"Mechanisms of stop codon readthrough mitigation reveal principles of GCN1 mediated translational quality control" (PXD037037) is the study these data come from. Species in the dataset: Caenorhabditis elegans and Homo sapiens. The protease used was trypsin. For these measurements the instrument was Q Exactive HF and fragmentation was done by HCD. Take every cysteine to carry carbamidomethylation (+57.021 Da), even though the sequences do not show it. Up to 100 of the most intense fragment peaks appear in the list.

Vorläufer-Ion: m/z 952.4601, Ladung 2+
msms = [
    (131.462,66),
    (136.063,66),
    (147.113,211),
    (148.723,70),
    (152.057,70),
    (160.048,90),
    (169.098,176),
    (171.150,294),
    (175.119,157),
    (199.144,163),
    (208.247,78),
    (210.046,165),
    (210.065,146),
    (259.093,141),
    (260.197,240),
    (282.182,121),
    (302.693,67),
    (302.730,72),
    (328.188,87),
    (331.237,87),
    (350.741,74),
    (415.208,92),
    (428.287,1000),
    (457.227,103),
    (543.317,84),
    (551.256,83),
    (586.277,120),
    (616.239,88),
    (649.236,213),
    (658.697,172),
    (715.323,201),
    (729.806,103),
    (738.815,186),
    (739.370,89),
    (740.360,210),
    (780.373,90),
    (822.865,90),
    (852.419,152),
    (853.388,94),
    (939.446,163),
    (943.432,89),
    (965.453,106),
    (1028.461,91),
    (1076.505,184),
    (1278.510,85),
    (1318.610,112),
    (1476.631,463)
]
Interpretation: VVEEEEIHSHGDDPALK, probability 0.99
Modified residues: none
Mass error: +5.1 ppm
Intensity explained: 66%
Cleavages seen: 13 of 16
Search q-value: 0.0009
Neutral mass: 1902.906 Da
Marked peaks:
y1	147.113
int PA	169.098
a2	171.150
b2	199.144
int EE	259.093
y2	260.197
int PAL	282.182
b3	328.188
y3	331.237
y4	428.287
b4	457.227
y5	543.317
b5	586.277
b6	715.323
b13-H2O++	729.806
b13++	738.815
b15++	822.865
y8	852.419
y15++	853.388
y9	939.446
precursor-H2O++	943.432
b8	965.453
y10	1076.505
b13	1476.631